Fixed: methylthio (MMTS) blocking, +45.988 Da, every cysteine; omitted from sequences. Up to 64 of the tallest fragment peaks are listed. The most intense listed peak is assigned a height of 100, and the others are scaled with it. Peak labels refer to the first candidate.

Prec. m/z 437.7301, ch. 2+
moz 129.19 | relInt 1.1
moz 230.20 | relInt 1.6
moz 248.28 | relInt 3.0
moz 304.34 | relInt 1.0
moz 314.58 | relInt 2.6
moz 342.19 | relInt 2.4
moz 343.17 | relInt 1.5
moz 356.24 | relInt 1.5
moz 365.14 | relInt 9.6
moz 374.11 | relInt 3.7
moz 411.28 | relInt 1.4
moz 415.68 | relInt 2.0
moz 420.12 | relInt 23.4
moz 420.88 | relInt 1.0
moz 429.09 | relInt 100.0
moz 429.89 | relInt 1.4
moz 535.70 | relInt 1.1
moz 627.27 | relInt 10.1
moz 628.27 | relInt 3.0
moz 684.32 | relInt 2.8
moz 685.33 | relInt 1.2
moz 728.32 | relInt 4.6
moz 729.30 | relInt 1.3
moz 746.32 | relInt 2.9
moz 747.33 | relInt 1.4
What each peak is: 248.28 (y2); 627.27 (b5); 728.32 (b6); 365.14 (b6++); 429.09 (parent-H2O++); 628.27 (b5 isotope); 729.30 (b6 isotope)
Peptide: RFEGHTK
Est. probability: 75%
Close rivals: none close

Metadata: Sample source (organism): Bemisia tabaci. Conditions of this sample: material: whole adult insects; medium: cotton seedlings. Digest: trypsin. Run on LTQ Orbitrap Velos. Fragments were measured at unit resolution, so match them within 0.5 m/z.